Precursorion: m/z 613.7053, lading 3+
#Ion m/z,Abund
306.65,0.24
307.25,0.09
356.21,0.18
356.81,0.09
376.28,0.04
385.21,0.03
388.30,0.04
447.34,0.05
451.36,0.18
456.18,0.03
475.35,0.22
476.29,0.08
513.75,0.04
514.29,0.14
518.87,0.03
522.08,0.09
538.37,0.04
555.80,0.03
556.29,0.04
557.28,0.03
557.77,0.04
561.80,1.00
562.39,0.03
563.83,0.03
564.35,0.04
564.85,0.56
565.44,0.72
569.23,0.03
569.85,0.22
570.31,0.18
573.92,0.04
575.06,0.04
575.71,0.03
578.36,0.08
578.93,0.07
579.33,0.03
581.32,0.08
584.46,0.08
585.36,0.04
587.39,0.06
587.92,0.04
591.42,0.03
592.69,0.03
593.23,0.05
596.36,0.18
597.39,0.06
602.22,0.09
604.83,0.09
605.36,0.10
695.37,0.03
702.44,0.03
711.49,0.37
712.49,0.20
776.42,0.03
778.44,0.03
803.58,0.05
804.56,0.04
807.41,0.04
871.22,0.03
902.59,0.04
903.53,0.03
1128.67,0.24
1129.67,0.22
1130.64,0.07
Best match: (+304.21)-AVHVPEVTSITLLR
Confidence: almost certain
Not ruled out: nothing close
Modifications: a TMTpro tag on the N-terminus
Molecular formula: C77[13C]7H144N20[15N]2O23
Calculated monoisotopic mass: 1838.0950 Da
Error: -0.5 ppm
Matched intensity: 35%
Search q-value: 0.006
From protein: TPR repeat protein (KY5_6180, A0A291QI13)
Residues: 757-770
Order not shown by the fragments: P5-E6, S9-R14
Assignments:
306.65  b3 2+
356.21  b4 2+
376.28  b1
447.34  a2
475.35  b2
476.29  b2 isotope
518.87  b7 2+
564.85  y10 2+
584.46  a3
605.36  y11-H2O 2+
702.44  y6
711.49  b4
712.49  b4 isotope
803.58  y7
902.59  y8
903.53  y8 isotope
1128.67  y10

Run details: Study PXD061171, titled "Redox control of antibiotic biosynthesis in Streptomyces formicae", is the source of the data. Species sampled: Streptomyces formicae. Experimental condition: material: whole-cell biomass; medium: SFM agar; time: 5 days growth. The protease used was trypsin. Acquisition: CID on Orbitrap Eclipse. MS2 resolution: low (0.5 m/z tolerance).